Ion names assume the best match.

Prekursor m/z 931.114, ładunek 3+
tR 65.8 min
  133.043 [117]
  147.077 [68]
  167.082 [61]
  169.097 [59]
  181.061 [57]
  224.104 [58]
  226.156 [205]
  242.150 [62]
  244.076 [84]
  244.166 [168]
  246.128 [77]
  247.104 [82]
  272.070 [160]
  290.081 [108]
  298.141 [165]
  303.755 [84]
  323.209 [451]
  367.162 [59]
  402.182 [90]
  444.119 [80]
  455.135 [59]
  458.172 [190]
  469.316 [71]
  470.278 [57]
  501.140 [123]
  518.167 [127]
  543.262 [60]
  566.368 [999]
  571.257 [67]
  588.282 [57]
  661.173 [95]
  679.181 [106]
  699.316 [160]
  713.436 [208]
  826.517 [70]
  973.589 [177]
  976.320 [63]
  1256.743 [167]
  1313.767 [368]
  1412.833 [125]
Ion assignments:
* 566.368 = y5
* 323.209 = internal PPK
* 1313.767 = y12
* 713.436 = y6
* 226.156 = y2-H2O
* 973.589 = y8
* 244.166 = y2
* 1256.743 = y11
* 272.070 = internal EC[Carbamidomethyl]-H2O
* 1412.833 = y13
* 133.043 = a1
* 290.081 = internal EC[Carbamidomethyl]
* 469.316 = y4
* 826.517 = y7
* 470.278 = internal FPPK
Best match: C[Carbamidomethyl]GGC[Carbamidomethyl]PTC[Carbamidomethyl]PEC[Carbamidomethyl]LSVGPSVFIFPPKPK
How sure: strong, 90%
Modifications: carbamidomethylation on C1, carbamidomethylation on C4, carbamidomethylation on C7 and carbamidomethylation on C10
Explained intensity: 61%
Bonds covered: 9 of 24
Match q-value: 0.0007
Specificity: one end was not made by the enzyme
Order not fixed by the main ion series: C1-S12, P15-V17, P22-K23, P24-K25

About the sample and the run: Sample: Equus caballus. The sample: material: dental pulp of cheek tooth; extract: guanidine hydrochloride extract. Cleavage enzyme: trypsin. The measurements were made on Q Exactive HF.